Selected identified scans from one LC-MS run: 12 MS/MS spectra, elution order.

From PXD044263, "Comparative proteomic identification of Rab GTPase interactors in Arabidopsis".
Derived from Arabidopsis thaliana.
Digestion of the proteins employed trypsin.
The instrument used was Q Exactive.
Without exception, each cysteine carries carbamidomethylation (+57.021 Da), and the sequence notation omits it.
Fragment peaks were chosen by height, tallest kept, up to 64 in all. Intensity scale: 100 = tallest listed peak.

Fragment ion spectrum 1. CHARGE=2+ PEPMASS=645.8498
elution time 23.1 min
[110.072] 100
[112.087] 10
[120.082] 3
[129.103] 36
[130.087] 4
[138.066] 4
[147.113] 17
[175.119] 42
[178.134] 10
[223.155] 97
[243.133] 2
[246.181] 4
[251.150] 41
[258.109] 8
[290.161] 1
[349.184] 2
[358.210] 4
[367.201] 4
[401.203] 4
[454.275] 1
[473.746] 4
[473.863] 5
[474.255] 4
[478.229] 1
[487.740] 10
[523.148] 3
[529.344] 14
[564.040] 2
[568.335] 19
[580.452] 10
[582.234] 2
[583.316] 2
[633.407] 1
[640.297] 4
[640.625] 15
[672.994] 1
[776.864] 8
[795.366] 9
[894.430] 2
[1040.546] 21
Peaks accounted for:
| m/z | ion |
|---|---|
| 147.113 | y1 +K |
| 246.181 | y2 +V |
| 454.275 | y4 +HA |
| 1040.546 | y11 |
| 251.150 | b2 +HI |
| 487.740 | b10++ |
| 129.103 | y1-H2O |
| 130.087 | y1-NH3 |
| 223.155 | a2 |
| 110.072 | immonium H |
Potential peptides: {"HITGSNIGGHAVK": "90%"}
Molecular formula: C55H91N19O17
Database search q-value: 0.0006

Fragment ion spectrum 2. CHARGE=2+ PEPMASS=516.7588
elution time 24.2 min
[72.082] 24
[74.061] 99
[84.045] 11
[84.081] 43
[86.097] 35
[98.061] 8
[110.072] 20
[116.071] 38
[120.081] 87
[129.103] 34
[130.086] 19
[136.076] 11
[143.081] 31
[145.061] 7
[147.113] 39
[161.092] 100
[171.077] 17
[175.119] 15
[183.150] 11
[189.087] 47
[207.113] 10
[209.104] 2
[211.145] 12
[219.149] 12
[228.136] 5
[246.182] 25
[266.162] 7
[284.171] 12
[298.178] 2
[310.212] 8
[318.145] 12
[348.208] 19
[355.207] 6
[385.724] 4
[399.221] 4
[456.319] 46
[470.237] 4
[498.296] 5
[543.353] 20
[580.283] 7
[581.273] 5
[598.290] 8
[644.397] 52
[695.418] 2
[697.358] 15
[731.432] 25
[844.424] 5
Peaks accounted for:
| m/z | ion |
|---|---|
| 147.113 | y1 +K |
| 284.171 | y2 +H |
| 355.207 | y3 +A |
| 470.237 | y4 +D |
| 598.290 | y5 +Q |
| 697.358 | y6 +V |
| 844.424 | y7 +F |
| 189.087 | b2 +TS |
| 129.103 | y1-H2O |
| 130.086 | y1-NH3 |
| 266.162 | y2-H2O |
| 580.283 | y5-H2O |
| 581.273 | y5-NH3 |
| 171.077 | b2-H2O |
| 318.145 | b3-H2O |
| 74.061 | a1 |
| 161.092 | a2 |
| 209.104 | int(AH) |
| 72.082 | immonium V |
| 84.045 | immonium Q-NH3 |
| 84.081 | immonium K-NH3 |
| 110.072 | immonium H |
| 120.081 | immonium F |
Potential peptides: {"TSFVQDAHK": "99%"}
Molecular formula: C45H69N13O15
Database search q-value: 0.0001

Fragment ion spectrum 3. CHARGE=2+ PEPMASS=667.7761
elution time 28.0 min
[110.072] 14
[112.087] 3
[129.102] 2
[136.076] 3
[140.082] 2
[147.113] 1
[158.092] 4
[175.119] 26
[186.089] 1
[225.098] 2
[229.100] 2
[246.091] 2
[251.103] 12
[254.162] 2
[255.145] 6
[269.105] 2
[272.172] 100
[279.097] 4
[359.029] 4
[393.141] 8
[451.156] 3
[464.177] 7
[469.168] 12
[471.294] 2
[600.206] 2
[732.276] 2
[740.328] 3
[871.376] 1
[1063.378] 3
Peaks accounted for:
| m/z | ion |
|---|---|
| 175.119 | y1 +R |
| 272.172 | y2 +P |
| 740.328 | y6 |
| 871.376 | y7 +M |
| 279.097 | b2 +DY |
| 393.141 | b3 +N |
| 464.177 | b4 +A |
| 732.276 | b6 +MH |
| 1063.378 | b9 +SED |
| 158.092 | y1-NH3 |
| 254.162 | y2-H2O |
| 255.145 | y2-NH3 |
| 251.103 | a2 |
| 186.089 | int(NA) |
| 225.098 | int(HS) |
| 269.105 | int(MH) |
| 469.168 | int(HSED) |
| 110.072 | immonium H |
| 112.087 | immonium R-NH3 |
| 136.076 | immonium Y |
Potential peptides: {"DYNAMHSEDPR": "99%"}
Molecular formula: C54H79N17O21S
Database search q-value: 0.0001

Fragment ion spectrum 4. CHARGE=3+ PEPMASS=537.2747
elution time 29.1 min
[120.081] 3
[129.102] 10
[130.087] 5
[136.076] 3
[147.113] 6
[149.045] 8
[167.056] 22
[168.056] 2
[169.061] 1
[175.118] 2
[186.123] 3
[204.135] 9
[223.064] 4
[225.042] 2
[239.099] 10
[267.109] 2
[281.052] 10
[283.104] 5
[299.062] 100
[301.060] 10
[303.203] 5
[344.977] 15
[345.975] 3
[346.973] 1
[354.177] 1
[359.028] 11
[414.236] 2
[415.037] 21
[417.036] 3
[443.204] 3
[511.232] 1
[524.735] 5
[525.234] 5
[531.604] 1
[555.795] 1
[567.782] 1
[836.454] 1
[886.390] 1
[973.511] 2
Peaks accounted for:
| m/z | ion |
|---|---|
| 147.113 | y1 +K |
| 204.135 | y2 +G |
| 303.203 | y3 +V |
| 836.454 | y7 |
| 973.511 | y8 +H |
| 555.795 | y9++ +H |
| 129.102 | y1-H2O |
| 130.087 | y1-NH3 |
| 186.123 | y2-H2O |
| 414.236 | y4-NH3 |
| 169.061 | b2-NH3 |
| 283.104 | b3-NH3 |
| 886.390 | b8-NH3 |
| 443.204 | b8-H2O++ |
| 524.735 | b9-H2O++ |
| 531.604 | precursor-NH3+++ |
| 136.076 | immonium Y |
| 525.234 | b9-H2O++ 13C |
Potential peptides: {"QGNVTHHEYIQVGK": "90%"}
Molecular formula: C70H108N22O22
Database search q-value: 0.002

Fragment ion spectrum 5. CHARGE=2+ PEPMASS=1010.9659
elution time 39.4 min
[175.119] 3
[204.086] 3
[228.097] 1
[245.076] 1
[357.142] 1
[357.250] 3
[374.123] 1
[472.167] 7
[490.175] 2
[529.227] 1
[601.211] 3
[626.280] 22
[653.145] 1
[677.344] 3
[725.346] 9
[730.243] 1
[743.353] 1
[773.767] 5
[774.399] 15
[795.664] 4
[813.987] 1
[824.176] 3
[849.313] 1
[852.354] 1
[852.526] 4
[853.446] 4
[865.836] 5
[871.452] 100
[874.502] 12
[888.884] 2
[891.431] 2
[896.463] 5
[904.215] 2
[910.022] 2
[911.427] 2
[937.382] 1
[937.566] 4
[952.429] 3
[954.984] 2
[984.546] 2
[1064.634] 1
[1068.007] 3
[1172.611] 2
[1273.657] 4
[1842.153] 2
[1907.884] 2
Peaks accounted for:
| m/z | ion |
|---|---|
| 677.344 | y6 |
| 774.399 | y7 +P |
| 871.452 | y8 +P |
| 984.546 | y9 +L |
| 1172.611 | y11 +TS |
| 1273.657 | y12 +T |
| 490.175 | b5 |
| 849.313 | b8 +EET |
| 853.446 | y8-H2O |
| 228.097 | b3-H2O |
| 357.142 | b4-H2O |
| 472.167 | b5-H2O |
| 601.211 | b6-H2O |
| 730.243 | b7-H2O |
| 245.076 | int(ED) |
| 529.227 | int(PSQTD) |
| 626.280 | int(PPSQTD) |
Potential peptides: {"SGTEDEETTSLPPSQTDVK": "90%"}
Molecular formula: C82H133N21O38
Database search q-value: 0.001

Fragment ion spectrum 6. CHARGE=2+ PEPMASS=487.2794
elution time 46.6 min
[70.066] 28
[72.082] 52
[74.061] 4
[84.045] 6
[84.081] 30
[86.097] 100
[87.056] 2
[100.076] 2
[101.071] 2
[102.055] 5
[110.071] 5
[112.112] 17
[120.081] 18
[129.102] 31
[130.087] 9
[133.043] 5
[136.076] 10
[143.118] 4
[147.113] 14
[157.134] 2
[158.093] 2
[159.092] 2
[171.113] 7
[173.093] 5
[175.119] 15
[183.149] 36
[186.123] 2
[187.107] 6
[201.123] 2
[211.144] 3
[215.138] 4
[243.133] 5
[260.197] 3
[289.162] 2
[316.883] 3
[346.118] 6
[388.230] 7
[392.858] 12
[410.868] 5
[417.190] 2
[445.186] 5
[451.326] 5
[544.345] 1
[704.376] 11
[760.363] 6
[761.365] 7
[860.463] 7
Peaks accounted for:
| m/z | ion |
|---|---|
| 147.113 | y1 +K |
| 260.197 | y2 +L |
| 544.345 | y5 +ANV |
| 704.376 | y6 +C |
| 860.463 | y8 +GV |
| 171.113 | b2 +LG |
| 129.102 | y1-H2O |
| 130.087 | y1-NH3 |
| 143.118 | a2 |
| 346.118 | int(CAN) |
| 445.186 | int(VCAN) |
| 72.082 | immonium V |
| 84.081 | immonium K-NH3 |
| 86.097 | immonium L/I |
| 87.056 | immonium N |
| 133.043 | immonium C(cam) |
Potential peptides: {"LGVCANVLK": "99%"}
Molecular formula: C42H76N12O12S
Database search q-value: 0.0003

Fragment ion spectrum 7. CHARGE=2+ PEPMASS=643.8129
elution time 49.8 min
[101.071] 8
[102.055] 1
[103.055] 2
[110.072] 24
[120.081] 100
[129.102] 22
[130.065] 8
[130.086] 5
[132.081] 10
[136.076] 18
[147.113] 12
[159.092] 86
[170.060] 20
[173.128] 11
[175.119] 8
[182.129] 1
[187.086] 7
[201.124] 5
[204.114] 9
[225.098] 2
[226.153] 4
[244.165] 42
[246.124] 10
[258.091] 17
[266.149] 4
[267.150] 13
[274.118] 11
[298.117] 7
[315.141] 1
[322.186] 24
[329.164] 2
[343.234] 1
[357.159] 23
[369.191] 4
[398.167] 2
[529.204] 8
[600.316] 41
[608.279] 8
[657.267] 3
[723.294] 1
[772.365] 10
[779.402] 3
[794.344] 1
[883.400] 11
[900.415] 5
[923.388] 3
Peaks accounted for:
| m/z | ion |
|---|---|
| 147.113 | y1 +K |
| 244.165 | y2 +P |
| 343.234 | y3 +V |
| 600.316 | y5 +PC |
| 772.365 | y7 +GD |
| 900.415 | y8 +Q |
| 201.124 | b2 +IS |
| 129.102 | y1-H2O |
| 130.086 | y1-NH3 |
| 226.153 | y2-H2O |
| 883.400 | y8-NH3 |
| 369.191 | b3-H2O |
| 173.128 | a2 |
| 357.159 | int(PCV) |
| 398.167 | int(QGDP) |
| 101.071 | immonium Q |
| 159.092 | immonium W |
Potential peptides: {"ISWQGDPCVPK": "99%"}
Molecular formula: C57H87N15O17S
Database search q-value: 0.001

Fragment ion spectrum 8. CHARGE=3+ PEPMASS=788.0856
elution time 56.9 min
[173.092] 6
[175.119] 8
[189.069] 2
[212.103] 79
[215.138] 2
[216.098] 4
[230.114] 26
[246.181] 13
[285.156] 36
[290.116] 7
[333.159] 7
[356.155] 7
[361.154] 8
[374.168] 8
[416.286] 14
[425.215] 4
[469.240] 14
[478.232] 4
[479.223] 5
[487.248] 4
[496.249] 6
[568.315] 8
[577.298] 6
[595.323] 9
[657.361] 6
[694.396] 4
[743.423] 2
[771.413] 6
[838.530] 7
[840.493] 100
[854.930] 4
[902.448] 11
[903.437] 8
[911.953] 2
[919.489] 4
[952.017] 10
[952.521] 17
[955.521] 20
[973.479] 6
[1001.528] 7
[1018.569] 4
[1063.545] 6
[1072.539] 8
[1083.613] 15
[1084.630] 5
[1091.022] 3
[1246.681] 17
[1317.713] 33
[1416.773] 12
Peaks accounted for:
| m/z | ion |
|---|---|
| 246.181 | y2 +VK |
| 416.286 | y4 +AV |
| 840.493 | y9 |
| 955.521 | y10 +D |
| 1083.613 | y11 +K |
| 1246.681 | y12 +Y |
| 1317.713 | y13 +A |
| 1416.773 | y14 +V |
| 952.017 | y19++ |
| 173.092 | b2 +AT |
| 230.114 | b3 +G |
| 361.154 | b4 +M |
| 212.103 | b3-H2O |
| 333.159 | a4 |
| 189.069 | int(GM) |
| 215.138 | int(TL) |
| 216.098 | int(SQ) |
| 290.116 | int(TGM) |
| 374.168 | int(GSQT) |
| 425.215 | int(PGNGV) |
| 478.232 | int(AYKD) |
| 496.249 | int(PGNGVA) |
| 952.521 | y19++ 13C |
Potential peptides: {"ATGMVGSQTLVAYKDPGNGVAVVK": "99%"}
Molecular formula: C103H172N28O33S
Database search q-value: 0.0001

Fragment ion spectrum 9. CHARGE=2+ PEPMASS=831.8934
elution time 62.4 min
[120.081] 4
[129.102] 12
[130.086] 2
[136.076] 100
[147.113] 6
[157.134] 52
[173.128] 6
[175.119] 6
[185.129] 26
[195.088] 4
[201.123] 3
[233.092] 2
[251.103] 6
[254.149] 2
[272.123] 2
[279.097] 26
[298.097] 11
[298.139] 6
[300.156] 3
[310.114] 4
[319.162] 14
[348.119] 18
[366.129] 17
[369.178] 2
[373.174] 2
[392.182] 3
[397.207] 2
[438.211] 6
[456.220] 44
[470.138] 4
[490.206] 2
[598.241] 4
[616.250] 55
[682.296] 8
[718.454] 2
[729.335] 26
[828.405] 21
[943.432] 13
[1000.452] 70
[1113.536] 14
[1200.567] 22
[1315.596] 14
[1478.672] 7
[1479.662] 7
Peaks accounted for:
| m/z | ion |
|---|---|
| 147.113 | y1 +K |
| 319.162 | y3 +GD |
| 456.220 | y4 +H |
| 616.250 | y5 +C |
| 729.335 | y6 +I |
| 828.405 | y7 +V |
| 943.432 | y8 +D |
| 1000.452 | y9 +G |
| 1113.536 | y10 +L |
| 1200.567 | y11 +S |
| 1315.596 | y12 +D |
| 1478.672 | y13 +Y |
| 185.129 | b2 +AL |
| 129.102 | y1-H2O |
| 130.086 | y1-NH3 |
| 438.211 | y4-H2O |
| 598.241 | y5-H2O |
| 157.134 | a2 |
| 173.128 | int(SL-CO) |
| 195.088 | int(HG) |
| 201.123 | int(SL) |
| 251.103 | int(YD-CO) |
| 272.123 | int(GDV) |
| 279.097 | int(YD) |
| 298.097 | int(CH) |
| 310.114 | int(HGD) |
| 348.119 | int(YDS-H2O) |
| 366.129 | int(YDS) |
| 373.174 | int(DSLG) |
| 392.182 | int(LYD) |
| 136.076 | immonium Y |
Potential peptides: {"ALYDSLGDVICHGDK": "99%"}
Molecular formula: C71H111N19O25S
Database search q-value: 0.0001

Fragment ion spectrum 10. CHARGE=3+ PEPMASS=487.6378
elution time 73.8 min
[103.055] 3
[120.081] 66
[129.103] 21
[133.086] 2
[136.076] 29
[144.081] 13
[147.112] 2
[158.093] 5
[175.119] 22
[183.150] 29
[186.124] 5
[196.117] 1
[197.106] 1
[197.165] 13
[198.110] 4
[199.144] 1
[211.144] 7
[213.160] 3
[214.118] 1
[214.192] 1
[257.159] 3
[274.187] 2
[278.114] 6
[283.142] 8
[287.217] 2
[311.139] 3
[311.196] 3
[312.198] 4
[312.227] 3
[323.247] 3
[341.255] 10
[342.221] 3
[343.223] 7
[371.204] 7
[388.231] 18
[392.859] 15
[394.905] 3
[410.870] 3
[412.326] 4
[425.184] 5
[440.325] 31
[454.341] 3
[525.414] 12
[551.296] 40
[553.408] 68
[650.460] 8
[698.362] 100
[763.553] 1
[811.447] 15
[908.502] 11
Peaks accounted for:
| m/z | ion |
|---|---|
| 175.119 | y1 +R |
| 274.187 | y2 +V |
| 388.231 | y3 +N |
| 551.296 | y4 +Y |
| 698.362 | y5 +F |
| 811.447 | y6 +I |
| 908.502 | y7 +P |
| 341.255 | b3 +KLV |
| 440.325 | b4 +V |
| 553.408 | b5 +I |
| 650.460 | b6 +P |
| 158.093 | y1-NH3 |
| 257.159 | y2-NH3 |
| 371.204 | y3-NH3 |
| 323.247 | b3-H2O |
| 214.192 | a2 |
| 412.326 | a4 |
| 525.414 | a5 |
| 183.150 | int(IP-CO) |
| 186.124 | int(NV-CO) |
| 199.144 | int(VV) |
| 211.144 | int(IP) |
| 213.160 | int(LV) |
| 214.118 | int(NV) |
| 278.114 | int(YN) |
| 283.142 | int(FY-CO) |
| 311.139 | int(FY) |
| 312.227 | int(LVV) |
| 425.184 | int(FYN) |
| 120.081 | immonium F |
| 136.076 | immonium Y |
Potential peptides: {"KLVVIPIFYNVR": "99%"}
Molecular formula: C72H117N17O15
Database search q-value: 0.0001

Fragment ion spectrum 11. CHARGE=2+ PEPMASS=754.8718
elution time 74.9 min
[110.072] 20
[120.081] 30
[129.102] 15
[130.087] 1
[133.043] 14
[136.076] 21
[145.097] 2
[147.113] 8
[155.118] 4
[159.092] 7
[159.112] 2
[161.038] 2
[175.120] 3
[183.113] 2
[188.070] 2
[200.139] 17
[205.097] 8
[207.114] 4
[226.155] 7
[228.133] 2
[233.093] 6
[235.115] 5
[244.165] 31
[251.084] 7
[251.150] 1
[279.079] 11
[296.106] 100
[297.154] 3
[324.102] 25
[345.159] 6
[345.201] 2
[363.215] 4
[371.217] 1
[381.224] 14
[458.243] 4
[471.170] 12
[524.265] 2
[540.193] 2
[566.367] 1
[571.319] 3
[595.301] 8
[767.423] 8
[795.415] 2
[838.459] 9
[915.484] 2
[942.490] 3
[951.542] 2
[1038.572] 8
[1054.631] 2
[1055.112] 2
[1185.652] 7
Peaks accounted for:
| m/z | ion |
|---|---|
| 147.113 | y1 +K |
| 244.165 | y2 +P |
| 381.224 | y3 +H |
| 767.423 | y6 +CLL |
| 838.459 | y7 +A |
| 951.542 | y8 +L |
| 1038.572 | y9 +S |
| 1185.652 | y10 +F |
| 324.102 | b2 +CY |
| 471.170 | b3 +F |
| 129.102 | y1-H2O |
| 130.087 | y1-NH3 |
| 226.155 | y2-H2O |
| 363.215 | y3-H2O |
| 540.193 | b4-H2O |
| 133.043 | a1 |
| 296.106 | a2 |
| 251.150 | int(LH) |
| 345.159 | int(LAC) |
| 458.243 | int(LACL) |
| 524.265 | int(CLLH) |
| 110.072 | immonium H |
| 120.081 | immonium F |
| 136.076 | immonium Y |
Potential peptides: {"CYFSLACLLHPK": "99%"}
Molecular formula: C69H105N17O17S2
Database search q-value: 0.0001

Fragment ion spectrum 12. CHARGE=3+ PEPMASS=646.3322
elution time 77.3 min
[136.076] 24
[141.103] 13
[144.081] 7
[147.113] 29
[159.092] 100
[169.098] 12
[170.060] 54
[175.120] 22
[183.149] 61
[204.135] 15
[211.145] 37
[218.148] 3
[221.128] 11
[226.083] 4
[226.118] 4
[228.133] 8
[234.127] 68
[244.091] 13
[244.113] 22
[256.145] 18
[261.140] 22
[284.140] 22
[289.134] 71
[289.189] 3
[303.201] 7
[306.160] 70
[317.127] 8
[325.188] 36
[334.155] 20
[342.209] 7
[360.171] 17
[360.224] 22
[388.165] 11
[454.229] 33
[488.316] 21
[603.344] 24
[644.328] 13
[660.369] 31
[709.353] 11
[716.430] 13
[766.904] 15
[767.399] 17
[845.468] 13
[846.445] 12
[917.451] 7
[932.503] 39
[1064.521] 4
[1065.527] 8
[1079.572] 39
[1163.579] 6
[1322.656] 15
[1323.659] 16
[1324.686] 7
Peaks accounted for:
| m/z | ion |
|---|---|
| 147.113 | y1 +K |
| 218.148 | y2 +A |
| 289.189 | y3 +A |
| 360.224 | y4 +A |
| 488.316 | y5 +K |
| 603.344 | y6 +D |
| 716.430 | y7 +L |
| 845.468 | y8 +E |
| 932.503 | y9 +S |
| 1079.572 | y10 +F |
| 1322.656 | y12 +NE |
| 766.904 | y14++ +PL |
| 334.155 | b2 +WF |
| 306.160 | a2 |
| 325.188 | int(PLN) |
| 454.229 | int(PLNE) |
| 159.092 | immonium W |
| 767.399 | y14++ 13C |
| 1323.659 | y12 13C |
Potential peptides: {"WFAPLNEFSELDKAAAK": "99%"}
Molecular formula: C91H133N21O26
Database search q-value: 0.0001